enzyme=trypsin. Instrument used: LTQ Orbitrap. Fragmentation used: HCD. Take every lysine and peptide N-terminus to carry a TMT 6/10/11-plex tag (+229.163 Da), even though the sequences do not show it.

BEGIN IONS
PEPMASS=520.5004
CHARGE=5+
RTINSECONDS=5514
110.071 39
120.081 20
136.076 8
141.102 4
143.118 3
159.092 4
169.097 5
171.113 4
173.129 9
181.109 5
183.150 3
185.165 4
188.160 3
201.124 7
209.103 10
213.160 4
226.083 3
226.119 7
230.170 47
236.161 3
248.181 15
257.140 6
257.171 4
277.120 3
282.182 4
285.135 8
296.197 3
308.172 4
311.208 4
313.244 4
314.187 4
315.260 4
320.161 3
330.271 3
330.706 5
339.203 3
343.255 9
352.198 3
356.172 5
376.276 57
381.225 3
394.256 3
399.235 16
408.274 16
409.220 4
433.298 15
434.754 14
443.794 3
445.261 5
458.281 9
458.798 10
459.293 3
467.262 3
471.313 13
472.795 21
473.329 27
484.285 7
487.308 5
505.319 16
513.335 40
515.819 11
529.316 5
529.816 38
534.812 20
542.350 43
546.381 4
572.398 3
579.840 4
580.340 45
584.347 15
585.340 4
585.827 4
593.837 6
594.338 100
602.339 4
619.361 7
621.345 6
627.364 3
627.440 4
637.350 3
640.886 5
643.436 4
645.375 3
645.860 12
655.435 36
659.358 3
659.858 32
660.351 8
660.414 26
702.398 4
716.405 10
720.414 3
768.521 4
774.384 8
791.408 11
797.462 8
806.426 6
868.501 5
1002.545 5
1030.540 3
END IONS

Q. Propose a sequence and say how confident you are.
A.
* IDKENEMLVTVAHFHK (confident)

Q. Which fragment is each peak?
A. b6++ = 594.34 | y1 = 376.28 | cleaved tag = 230.17 | y2 = 513.34 | imm H = 110.07 | b5++ = 529.82 | b7++ = 659.86 | b4++ = 472.80 | imm F = 120.08 | y7++ = 534.81 | y4++ = 399.24 | b3++ = 408.27 | y8++ = 584.35 | y5++ = 434.75 | b8++ = 716.41 | int. AH = 209.10 | b2 = 458.28 | int. VT-CO = 173.13 | b1 = 343.26 | int. HF = 285.14 | y4 = 797.46 | int. VT = 201.12 | y6++ = 484.29 | int. HF-CO = 257.14 | y5 = 868.50 | y9++ = 640.89 | int. AHF = 356.17 | int. AH-CO = 181.11 | int. KE = 487.31 | y3++ = 330.71 | int. VA = 171.11 | b6-NH3++ = 585.83 | int. LV-CO = 185.17 | int. TVAH = 409.22 | y2++ = 257.17 | int. DKE = 602.34 | int. LV = 213.16 | int. VAH = 308.17 | a1 = 315.26 | int. VA-CO = 143.12